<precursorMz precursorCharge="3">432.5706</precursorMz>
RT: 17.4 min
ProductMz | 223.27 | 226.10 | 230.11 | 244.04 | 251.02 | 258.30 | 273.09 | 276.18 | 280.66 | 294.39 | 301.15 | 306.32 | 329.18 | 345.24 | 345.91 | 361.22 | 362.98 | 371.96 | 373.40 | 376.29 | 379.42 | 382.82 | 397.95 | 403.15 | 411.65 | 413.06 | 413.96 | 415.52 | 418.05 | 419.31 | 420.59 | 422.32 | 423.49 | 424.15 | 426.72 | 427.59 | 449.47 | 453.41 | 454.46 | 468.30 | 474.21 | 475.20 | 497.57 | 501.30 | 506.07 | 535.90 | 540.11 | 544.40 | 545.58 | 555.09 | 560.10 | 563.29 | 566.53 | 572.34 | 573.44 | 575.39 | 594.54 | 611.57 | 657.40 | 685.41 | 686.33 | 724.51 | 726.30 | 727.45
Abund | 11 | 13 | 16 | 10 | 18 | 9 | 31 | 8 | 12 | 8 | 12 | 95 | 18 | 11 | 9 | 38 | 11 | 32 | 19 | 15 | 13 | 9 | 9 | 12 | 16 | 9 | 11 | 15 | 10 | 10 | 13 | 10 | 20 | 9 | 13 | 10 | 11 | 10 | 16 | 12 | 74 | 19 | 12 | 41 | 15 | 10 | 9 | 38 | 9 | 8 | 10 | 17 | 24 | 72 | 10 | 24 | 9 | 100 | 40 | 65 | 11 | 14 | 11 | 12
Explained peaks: y4 611.57 | y4(2+) 306.32 | y3 474.21 | b5 572.34 | b6 685.41 | b4 501.30 | y2 361.22 | y3 isotope 475.20 | y5 724.51 | b8(2+) 468.30 | a3 345.24 | y5(2+) 362.98 | b6 isotope 686.33 | b5 isotope 573.44 | b2 258.30
Candidates, best first:
  TRDQAIHLWR 0.99
Modified residues: none
Formula: C57H90N20O15
Monoisotopic mass: 1294.6895 Da
Error: +0.4 ppm
Matched intensity: 45%
Bond coverage: 6 of 9
Measured neutral mass: 1294.690 Da
Residues whose order the peaks leave open: T1-R2, D3-Q4, W9-R10

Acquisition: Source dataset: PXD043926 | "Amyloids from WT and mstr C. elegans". The sample derives from Caenorhabditis elegans. The sample: strain: N2; genotype: wild type; material: whole worms; time: young adult; extract: amyloid enrichment (water-recovered, NaCl-precipitated insoluble fraction). The proteins were cleaved with trypsin. MS/MS on Orbitrap Fusion Lumos, fragmentation by HCD. Expect fragment mass errors of up to 0.5 m/z.